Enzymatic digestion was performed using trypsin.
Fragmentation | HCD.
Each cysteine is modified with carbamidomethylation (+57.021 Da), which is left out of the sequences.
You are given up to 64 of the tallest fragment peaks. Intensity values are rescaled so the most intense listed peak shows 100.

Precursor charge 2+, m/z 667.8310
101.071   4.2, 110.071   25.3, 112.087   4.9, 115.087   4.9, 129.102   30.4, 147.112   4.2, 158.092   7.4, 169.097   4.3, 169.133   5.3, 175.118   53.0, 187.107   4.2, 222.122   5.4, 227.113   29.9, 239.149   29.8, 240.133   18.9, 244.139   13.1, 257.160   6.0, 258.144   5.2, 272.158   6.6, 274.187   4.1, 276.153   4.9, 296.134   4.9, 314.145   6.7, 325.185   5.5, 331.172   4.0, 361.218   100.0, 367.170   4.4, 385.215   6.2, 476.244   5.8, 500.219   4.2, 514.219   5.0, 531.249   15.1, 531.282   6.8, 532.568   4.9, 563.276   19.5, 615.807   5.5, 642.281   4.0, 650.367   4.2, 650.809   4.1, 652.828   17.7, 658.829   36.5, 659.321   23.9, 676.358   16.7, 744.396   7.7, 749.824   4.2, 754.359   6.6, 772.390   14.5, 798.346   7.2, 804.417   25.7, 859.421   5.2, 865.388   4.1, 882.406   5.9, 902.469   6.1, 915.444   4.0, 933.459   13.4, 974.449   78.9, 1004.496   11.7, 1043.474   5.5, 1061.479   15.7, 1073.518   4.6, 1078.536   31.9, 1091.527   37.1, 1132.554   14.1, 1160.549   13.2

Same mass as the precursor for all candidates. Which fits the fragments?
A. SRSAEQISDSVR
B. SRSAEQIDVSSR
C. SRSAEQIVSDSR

Choice A (SRSAEQISDSVR).

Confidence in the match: 99%
Peaks accounted for: y1 (175.12); y2 (274.19); y3 (361.22); y4 (476.24); y5 (563.28); y6 (676.36); y7 (804.42); y8 (933.46); y9 (1004.50); y10 (1091.53); b2 (244.14); b3 (331.17); b5 (531.25); b7 (772.39); b8 (859.42); b9 (974.45); b10 (1061.48); b11 (1160.55); y1-NH3 (158.09); y2-NH3 (257.16); y8-H2O (915.44); y10-H2O (1073.52); y11-NH3++ (615.81); b2-NH3 (227.11); b3-NH3 (314.15); b5-NH3 (514.22); b6-NH3 (642.28); b10-H2O (1043.47); a7 (744.40); a11 (1132.55); parent-H2O++ (658.83); SV-H2O internal (169.10); SV internal (187.11); immonium Q (101.07); immonium R-NH3 (112.09)